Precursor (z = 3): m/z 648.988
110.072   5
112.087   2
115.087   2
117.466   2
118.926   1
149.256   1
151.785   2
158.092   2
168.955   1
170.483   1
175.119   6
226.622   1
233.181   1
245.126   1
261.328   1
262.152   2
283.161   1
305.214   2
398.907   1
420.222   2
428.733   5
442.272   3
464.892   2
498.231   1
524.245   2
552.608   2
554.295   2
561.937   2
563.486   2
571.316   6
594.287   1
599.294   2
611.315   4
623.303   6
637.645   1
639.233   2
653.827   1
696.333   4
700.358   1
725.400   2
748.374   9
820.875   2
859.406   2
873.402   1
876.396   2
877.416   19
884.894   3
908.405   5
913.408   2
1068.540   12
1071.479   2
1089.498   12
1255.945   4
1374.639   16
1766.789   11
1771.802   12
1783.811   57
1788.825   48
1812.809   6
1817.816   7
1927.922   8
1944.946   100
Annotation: none made
Proposed peptide: unassigned

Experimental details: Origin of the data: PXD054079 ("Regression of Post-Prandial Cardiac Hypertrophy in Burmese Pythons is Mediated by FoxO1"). The sample material stems from Python bivittatus. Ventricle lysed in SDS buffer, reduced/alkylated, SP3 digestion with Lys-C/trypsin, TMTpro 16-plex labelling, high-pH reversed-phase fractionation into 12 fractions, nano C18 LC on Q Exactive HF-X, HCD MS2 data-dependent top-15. Sample conditions: material: heart ventricle tissue; mixed: pooled feeding timepoints (TMT multiplex). Enzyme used for proteolysis: trypsin. Instrument for these spectra: Q Exactive HF-X. Fragment peaks have been charge-reduced to 1+ wherever their charge could be determined.